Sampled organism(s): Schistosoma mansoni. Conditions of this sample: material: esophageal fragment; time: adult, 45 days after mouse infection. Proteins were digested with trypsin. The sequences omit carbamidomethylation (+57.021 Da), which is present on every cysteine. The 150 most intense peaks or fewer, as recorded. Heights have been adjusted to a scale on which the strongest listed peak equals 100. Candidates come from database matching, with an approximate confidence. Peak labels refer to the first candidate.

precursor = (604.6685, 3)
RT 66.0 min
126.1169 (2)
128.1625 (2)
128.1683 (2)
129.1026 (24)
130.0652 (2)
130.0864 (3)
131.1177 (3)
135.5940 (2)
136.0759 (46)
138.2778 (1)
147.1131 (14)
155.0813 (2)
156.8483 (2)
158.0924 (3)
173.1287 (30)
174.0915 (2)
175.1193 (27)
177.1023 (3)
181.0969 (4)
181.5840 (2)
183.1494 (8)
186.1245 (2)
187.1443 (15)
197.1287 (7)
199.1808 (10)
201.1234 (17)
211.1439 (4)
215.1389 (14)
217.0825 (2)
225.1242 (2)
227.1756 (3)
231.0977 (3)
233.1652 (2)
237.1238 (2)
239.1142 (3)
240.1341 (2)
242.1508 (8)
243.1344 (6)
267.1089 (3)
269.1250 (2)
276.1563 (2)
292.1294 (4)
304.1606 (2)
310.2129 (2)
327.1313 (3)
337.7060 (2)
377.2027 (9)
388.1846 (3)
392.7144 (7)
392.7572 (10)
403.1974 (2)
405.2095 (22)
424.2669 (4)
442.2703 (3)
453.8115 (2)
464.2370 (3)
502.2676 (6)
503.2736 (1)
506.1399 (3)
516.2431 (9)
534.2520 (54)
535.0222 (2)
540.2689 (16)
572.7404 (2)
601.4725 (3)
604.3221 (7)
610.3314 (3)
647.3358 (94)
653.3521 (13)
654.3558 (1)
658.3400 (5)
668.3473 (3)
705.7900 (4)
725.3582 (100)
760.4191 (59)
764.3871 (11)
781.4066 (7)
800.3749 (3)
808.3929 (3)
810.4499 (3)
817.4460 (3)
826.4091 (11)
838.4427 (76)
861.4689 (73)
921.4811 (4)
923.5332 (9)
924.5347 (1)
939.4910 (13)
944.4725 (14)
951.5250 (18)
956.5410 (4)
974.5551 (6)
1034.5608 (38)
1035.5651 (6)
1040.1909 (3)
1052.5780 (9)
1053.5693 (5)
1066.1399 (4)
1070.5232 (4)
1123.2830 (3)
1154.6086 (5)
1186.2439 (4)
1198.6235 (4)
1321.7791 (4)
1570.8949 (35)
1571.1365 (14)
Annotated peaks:
175.1193 → y1
304.1606 → y2
405.2095 → y3
534.2520 → y4
647.3358 → y5
760.4191 → y6
861.4689 → y7
974.5551 → y8
155.0813 → b2
424.2669 → b4
610.3314 → b6
725.3582 → b7
838.4427 → b8
951.5250 → b9
1052.5780 → b10
158.0924 → y1-NH3
388.1846 → y3-NH3
516.2431 → y4-H2O
956.5410 → y8-H2O
1034.5608 → b10-H2O
810.4499 → a8
923.5332 → a9
183.1494 → internal PI-CO
187.1443 → internal LT-CO
197.1287 → internal LT-H2O
199.1808 → internal IL-CO
211.1439 → internal PI
215.1389 → internal LT
225.1242 → internal LE-H2O
227.1756 → internal IL
231.0977 → internal ET
243.1344 → internal LE
924.5347 → a9 isotope
1035.5651 → b10-H2O isotope
Likeliest peptide: GPIREGDILTLLETER (confidence 0.99)
Modifications: none | Molecular formula: C78H134N22O27 | Theoretical neutral mass: 1810.9789 Da | Precursor mass error: +2.6 ppm | Matched intensity: 61% | Source protein: Small ribosomal subunit protein eS28 (c5016_g1_i1, A0A146MGD5) | Protein's organism: Schistosoma mansoni | Neutral mass: 1810.984 Da